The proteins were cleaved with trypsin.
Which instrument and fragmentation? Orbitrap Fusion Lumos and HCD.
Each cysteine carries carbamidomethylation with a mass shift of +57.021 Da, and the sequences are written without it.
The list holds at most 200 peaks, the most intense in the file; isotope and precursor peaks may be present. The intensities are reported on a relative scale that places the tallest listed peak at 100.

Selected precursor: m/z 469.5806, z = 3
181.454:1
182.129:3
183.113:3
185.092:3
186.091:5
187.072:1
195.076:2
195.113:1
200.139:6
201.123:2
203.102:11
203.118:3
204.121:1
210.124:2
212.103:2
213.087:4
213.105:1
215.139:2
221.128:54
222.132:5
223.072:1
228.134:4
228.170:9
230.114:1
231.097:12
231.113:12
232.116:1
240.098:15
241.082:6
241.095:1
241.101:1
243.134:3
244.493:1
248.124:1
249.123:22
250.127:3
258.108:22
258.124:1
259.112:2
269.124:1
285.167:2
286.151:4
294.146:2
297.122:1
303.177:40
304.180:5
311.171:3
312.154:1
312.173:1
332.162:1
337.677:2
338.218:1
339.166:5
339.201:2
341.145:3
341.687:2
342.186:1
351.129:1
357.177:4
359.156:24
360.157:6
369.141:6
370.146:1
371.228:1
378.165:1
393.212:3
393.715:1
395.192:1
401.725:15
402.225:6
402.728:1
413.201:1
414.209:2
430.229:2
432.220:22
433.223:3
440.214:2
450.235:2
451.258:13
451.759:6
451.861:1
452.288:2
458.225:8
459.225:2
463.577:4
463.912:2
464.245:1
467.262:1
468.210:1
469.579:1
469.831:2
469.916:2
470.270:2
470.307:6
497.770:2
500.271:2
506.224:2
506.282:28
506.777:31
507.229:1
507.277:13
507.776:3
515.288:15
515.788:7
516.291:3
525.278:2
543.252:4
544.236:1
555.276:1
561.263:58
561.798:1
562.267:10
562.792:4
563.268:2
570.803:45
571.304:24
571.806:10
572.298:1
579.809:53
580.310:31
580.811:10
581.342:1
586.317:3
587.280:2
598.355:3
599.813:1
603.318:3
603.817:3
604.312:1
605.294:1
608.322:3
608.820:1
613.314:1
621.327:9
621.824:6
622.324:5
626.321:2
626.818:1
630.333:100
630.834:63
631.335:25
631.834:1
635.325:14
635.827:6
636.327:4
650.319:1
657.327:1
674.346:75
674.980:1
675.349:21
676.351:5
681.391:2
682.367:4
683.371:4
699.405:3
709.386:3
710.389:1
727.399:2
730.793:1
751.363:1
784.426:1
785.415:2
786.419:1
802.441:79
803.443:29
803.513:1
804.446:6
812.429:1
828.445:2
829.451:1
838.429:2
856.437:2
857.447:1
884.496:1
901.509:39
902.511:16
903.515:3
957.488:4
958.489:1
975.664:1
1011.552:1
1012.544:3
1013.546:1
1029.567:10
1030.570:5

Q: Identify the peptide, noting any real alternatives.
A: {"FTEQVKIEEQR": "99%"}

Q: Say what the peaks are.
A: y2+ (303.177), y3+ (432.220), y4+ (561.263), y5+ (674.346), y5++ (337.677), y6+ (802.441), y6++ (401.725), y7+ (901.509), y7++ (451.258), y8+ (1029.567), y8++ (515.288), y9++ (579.809), y10++ (630.333), b2+ (249.123), b3+ (378.165), b4+ (506.224), b5+ (605.294), y2-H2O+ (285.167), y2-NH3+ (286.151), y3-H2O+ (414.209), y4-H2O+ (543.252), y4-NH3+ (544.236), y6-H2O+ (784.426), y6-NH3+ (785.415), y6-NH3++ (393.212), y8-H2O+ (1011.552), y8-NH3+ (1012.544), y8-H2O++ (506.282), y8-NH3++ (506.777), y9-H2O++ (570.803), y10-H2O++ (621.327), b2-H2O+ (231.113), b5-H2O+ (587.280), a2+ (221.128), precursor-H2O+++ (463.577), precursor+++ (469.579), QV-CO internal (200.139), TE-CO internal (203.102), TE-H2O internal (213.087), IE-CO internal (215.139), QV internal (228.134), VK internal (228.170), EQ-CO internal (230.114), TE internal (231.097), EQ-H2O internal (240.098), IE internal (243.134), EQ internal (258.108), EQV-H2O internal (339.166), TEQ-H2O internal (341.145), EQV internal (357.177), TEQ internal (359.156), KIE internal (371.228), TEQV internal (458.225), KIEE internal (500.271), a2+ isotope (222.132), b2-H2O+ isotope (232.116), EQ-H2O internal isotope (241.101), b2+ isotope (250.127), EQ internal isotope (259.112), y2+ isotope (304.180), TEQ internal isotope (360.157), y6-NH3++ isotope (393.715), y6++ isotope (402.225), y6++ 2nd isotope (402.728), y3+ isotope (433.223), y7++ isotope (451.759), TEQV internal isotope (459.225), precursor-H2O+++ isotope (463.912), precursor-H2O+++ 2nd isotope (464.245), b4+ isotope (507.229), y8-NH3++ isotope (507.277), y8-NH3++ 2nd isotope (507.776), y8++ isotope (515.788), y8++ 2nd isotope (516.291), y4+ isotope (562.267), y4+ 2nd isotope (563.268), y9-H2O++ isotope (571.304), y9-H2O++ 2nd isotope (571.806), y9++ isotope (580.310), y9++ 2nd isotope (580.811), y10-H2O++ isotope (621.824), y10-H2O++ 2nd isotope (622.324), y10++ isotope (630.834), y10++ 2nd isotope (631.335), y10++ 3rd isotope (631.834), y5+ isotope (675.349), y5+ 2nd isotope (676.351), y6-NH3+ isotope (786.419), y6+ isotope (803.443), y6+ 2nd isotope (804.446), y7+ isotope (902.511), y7+ 2nd isotope (903.515), y8-NH3+ isotope (1013.546), y8+ isotope (1030.570)

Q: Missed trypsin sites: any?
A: The count is 1, after K6.

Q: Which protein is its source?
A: Putative GTP binding protein (CTHT_0061230, G0SF92, Chaetomium thermophilum), residues 328 to 338.